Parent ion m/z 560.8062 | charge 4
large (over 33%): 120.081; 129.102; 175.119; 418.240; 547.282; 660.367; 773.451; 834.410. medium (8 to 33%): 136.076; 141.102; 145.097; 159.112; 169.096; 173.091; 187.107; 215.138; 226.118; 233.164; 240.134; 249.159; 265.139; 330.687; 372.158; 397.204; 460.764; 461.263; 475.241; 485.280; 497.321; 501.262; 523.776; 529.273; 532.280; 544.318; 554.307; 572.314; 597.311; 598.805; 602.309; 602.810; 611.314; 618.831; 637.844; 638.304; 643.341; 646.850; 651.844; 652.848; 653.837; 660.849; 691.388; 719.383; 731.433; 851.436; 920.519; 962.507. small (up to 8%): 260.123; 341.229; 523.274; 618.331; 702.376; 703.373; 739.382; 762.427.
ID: RLASGSFDKTASVFLLEKDR
Conf.: secure
Other candidates: none close
PTMs: none
Precursor mass error: -0.2 ppm
Explained intensity: 65%
From protein: THO complex subunit 3 (THOC3, Q96J01)
Protein positions: 69-88
Precursor neutral mass: 2239.196 Da
Order taken from the database: R1-A3, S4-G5, A11-S12, K18-D19
Fragment assignments: 175.119 (y1), 418.240 (y3), 547.282 (y4), 660.367 (y5), 330.687 (y5++), 773.451 (y6), 920.519 (y7), 460.764 (y7++), 341.229 (b3), 485.280 (b5), 572.314 (b6), 719.383 (b7), 834.410 (b8), 962.507 (b9), 532.280 (b10++), 611.314 (b12++), 660.849 (b13++), 529.273 (y4-H2O), 265.139 (y4-H2O++), 643.341 (y5-NH3), 554.307 (b6-H2O), 523.274 (b10-H2O++), 602.309 (b12-H2O++), 651.844 (b13-H2O++), 544.318 (a6), 691.388 (a7), 145.097 (int(TA-CO)), 159.112 (int(SV-CO)), 169.096 (int(SV-H2O)), 173.091 (int(TA)), 187.107 (int(SV)), 260.123 (int(TAS)), 120.081 (imm. F), 461.263 (y7++ isotope), 602.810 (b12-H2O++ isotope)

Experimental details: organism=Homo sapiens. The peptides result from digestion with trypsin. Tandem mass spectra were obtained by HCD.